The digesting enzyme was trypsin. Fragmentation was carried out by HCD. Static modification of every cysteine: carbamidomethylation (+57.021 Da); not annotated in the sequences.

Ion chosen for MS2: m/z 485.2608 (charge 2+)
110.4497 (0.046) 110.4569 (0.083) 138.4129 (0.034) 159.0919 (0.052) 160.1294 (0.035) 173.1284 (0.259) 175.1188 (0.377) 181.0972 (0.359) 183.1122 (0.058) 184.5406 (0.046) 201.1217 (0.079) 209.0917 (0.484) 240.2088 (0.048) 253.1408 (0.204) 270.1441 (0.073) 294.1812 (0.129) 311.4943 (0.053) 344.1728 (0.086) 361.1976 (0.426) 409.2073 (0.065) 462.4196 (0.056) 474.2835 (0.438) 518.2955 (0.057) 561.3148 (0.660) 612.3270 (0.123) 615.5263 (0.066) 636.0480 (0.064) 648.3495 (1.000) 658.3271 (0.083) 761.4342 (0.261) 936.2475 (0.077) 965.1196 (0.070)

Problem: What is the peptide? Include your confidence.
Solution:
1. (pyro)-QPLSSLWR (99%)

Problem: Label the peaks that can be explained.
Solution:
imm(W)	159.0919
int. LS-CO	173.1284
y1	175.1188
a2	181.0972
int. LS-H2O	183.1122
int. LS	201.1217
b2	209.0917
a3	294.1812
y2-NH3	344.1728
y2	361.1976
b4	409.2073
y3	474.2835
y4	561.3148
y5	648.3495
y6	761.4342

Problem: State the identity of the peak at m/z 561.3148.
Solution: You are looking at y4 at m/z 561.3148, which corresponds to the last 4 residues (SLWR), charge 1+.

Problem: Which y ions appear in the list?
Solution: y1, y2, y3, y4, y5 and y6.

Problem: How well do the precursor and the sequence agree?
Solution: -0.9 ppm, based on a calculated m/z of 485.2613.

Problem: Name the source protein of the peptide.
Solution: S-adenosylmethionine-dependent nucleotide dehydratase RSAD2 (RSAD2, Q8WXG1), residues 19 to 26.